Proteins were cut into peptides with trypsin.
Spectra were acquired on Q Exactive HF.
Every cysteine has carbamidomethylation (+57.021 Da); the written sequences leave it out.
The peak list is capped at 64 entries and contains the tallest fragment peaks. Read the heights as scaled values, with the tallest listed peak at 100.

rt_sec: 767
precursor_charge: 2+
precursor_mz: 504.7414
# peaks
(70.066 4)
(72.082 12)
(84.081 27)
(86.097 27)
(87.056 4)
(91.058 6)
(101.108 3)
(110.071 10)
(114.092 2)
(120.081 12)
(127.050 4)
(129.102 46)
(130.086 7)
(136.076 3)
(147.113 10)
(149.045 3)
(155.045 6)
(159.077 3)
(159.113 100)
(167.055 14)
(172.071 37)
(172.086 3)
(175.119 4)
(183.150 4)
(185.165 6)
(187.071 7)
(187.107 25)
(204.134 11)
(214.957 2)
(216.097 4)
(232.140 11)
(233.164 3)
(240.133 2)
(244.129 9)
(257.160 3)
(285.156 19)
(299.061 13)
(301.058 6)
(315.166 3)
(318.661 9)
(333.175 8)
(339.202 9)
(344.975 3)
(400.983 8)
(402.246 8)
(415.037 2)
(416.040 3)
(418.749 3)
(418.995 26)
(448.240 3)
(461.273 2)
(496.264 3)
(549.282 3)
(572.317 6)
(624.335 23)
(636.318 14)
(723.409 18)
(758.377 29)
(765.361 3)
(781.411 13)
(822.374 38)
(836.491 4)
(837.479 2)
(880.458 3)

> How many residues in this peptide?
Its length is 10 residues.

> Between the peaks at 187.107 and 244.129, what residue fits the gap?
Gap 57.022: glycine (G), residue mass 57.021.

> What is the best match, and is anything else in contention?
SVGESM[Oxidation]AVGR
Match confidence: secure

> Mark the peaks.
72.08  immonium V
159.11  a2
175.12  y1
187.11  b2
232.14  y2
244.13  b3
318.66  y6^2
402.25  y4
549.28  y5
572.32  y6-CH4SO
636.32  y6
758.38  y8-CH4SO
765.36  y7
822.37  y8

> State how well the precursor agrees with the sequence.
The m/z calculates to 504.7426, so the error is -2.3 ppm.

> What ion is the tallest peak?
That's a2 at m/z 159.113, in other words the first 2 residues (SV), charge 1+, minus CO.